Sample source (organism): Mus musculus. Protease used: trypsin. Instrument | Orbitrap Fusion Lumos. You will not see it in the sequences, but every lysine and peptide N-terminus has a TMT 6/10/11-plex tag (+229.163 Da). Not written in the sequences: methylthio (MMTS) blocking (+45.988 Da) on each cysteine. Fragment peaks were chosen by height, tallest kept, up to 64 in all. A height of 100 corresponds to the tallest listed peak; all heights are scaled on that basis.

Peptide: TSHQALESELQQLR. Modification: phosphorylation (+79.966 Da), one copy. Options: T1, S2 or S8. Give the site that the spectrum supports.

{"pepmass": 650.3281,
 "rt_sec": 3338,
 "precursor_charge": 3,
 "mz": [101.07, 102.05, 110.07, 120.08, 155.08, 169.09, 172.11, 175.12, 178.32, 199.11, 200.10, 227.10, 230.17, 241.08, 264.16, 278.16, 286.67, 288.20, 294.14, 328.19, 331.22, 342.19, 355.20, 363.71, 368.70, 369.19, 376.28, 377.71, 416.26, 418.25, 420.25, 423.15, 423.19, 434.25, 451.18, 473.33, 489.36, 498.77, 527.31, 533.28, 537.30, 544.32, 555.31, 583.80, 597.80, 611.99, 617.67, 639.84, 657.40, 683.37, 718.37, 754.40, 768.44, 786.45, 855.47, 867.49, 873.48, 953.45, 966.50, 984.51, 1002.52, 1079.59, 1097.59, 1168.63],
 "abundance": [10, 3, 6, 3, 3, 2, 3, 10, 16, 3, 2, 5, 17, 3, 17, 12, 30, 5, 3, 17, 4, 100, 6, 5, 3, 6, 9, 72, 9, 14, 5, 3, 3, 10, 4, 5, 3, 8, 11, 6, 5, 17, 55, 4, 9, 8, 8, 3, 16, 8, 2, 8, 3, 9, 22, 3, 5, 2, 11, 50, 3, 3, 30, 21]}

S8 is the site: TSHQALES[Phospho]ELQQLR. The fragment evidence, b4++ at 342.19, b5++ at 377.71 and b3 at 555.31, agrees with S8 but not with S2. For b4++ at 342.19, b5++ at 377.71 and b3 at 555.31, S8 gives a match and placement on T1 gives none.

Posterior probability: 99%
Marked peaks: 342.19: b4++ | 377.71: b5++ | 555.31: b3 | 984.51: y8-H3PO4 | 1097.59: y9-H3PO4 | 855.47: y7-H3PO4 | 1168.63: y10-H3PO4 | 230.17: whole tag | 544.32: y4 | 657.40: y5 | 418.25: b2 | 278.16: b3++ | 527.31: a3 | 101.07: imm. Q | 175.12: y1 | 434.25: b6++ | 416.26: y3 | 786.45: y6 | 597.80: b9-H3PO4++ | 683.37: b4 | 617.67: precursor-H3PO4+++ | 754.40: b5 | 498.77: b7++ | 369.19: b5-NH3++ | 110.07: imm. H | 533.28: b8-H3PO4++ | 288.20: y2 | 537.30: b3-H2O | 331.22: b1 | 102.05: imm. E | 867.49: b6 | 768.44: y6-H2O | 172.11: internal-QA-CO | 368.70: b5-H2O++ | 718.37: b11-H3PO4++ | 953.45: y7 | 200.10: internal-QA